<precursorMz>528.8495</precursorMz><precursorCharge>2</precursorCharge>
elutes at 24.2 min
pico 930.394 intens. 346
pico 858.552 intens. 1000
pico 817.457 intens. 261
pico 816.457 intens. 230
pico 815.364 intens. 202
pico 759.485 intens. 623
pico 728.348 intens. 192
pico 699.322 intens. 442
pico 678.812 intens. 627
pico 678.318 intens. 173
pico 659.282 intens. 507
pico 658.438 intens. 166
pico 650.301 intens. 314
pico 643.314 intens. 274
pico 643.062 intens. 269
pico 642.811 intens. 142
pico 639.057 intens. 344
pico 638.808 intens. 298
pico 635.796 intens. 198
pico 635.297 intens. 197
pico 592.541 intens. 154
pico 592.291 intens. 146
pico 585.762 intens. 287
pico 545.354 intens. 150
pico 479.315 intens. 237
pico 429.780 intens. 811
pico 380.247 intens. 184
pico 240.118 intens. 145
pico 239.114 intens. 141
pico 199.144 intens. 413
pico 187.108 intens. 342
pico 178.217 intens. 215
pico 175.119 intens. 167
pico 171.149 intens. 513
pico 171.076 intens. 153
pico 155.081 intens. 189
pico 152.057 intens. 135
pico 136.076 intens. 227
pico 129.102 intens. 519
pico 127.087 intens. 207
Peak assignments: 175.119 = y1; 545.354 = y4; 658.438 = y5; 759.485 = y6; 380.247 = y6²⁺; 858.552 = y7; 429.780 = y7²⁺; 479.315 = y8²⁺; 199.144 = b2; 171.149 = a2
Putative peptide: VVVTINKKR - near certain
Modifications: none; Monoisotopic mass: 1055.6815 Da; Precursor error: +2.8 ppm; Explained intensity: 35%; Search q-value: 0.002; Source protein: Inter-alpha-trypsin inhibitor heavy chain H1 (ITIH1, P19827); Measured neutral mass: 1055.684 Da; Residues whose order the peaks leave open: N6-K8

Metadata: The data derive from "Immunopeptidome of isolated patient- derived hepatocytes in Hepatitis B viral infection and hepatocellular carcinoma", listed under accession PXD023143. The sample comes from Homo sapiens. Conditions of this sample: extract: HLA-I bound peptides (immunoprecipitation). Which protease was used? None; the peptides were measured undigested. Spectra were acquired by HCD fragmentation; the instrument was Orbitrap Fusion Lumos.